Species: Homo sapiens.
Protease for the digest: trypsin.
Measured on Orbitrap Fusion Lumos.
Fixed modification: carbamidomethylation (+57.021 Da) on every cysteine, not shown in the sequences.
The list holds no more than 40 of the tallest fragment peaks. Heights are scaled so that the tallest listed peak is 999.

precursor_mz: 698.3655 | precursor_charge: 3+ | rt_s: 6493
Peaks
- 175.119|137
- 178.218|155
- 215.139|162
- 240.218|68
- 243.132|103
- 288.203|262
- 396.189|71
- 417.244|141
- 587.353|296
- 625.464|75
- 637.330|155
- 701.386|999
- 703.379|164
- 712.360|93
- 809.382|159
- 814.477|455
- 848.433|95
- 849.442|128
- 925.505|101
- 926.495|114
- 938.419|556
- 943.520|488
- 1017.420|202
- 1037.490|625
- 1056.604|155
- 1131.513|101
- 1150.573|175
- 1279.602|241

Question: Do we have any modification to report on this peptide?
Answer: No modifications to list.

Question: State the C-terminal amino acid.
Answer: R, that is, arginine.

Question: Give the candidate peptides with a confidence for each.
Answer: SGLLHEGDEVLEINGIEIR
Assignment confidence: 0.99

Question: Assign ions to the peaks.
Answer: {"175.119": "y1", "215.139": "internal LE-28", "243.132": "internal LE", "288.203": "y2", "396.189": "b8-18(2+)", "417.244": "y3", "587.353": "y5", "637.330": "b6", "809.382": "b8", "814.477": "y7", "925.505": "y8-18", "926.495": "y8-17", "938.419": "b9", "943.520": "y8", "1037.490": "b10", "1056.604": "y9", "1150.573": "b11"}

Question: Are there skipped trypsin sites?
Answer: None.

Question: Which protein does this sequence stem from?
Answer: Protein PALS1 (PALS1, Q8N3R9), residues 292 to 310.

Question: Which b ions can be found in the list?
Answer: b6, b8, b9, b10 and b11.

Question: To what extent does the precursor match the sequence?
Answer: The computed m/z is 698.3673; the error is therefore -2.6 ppm.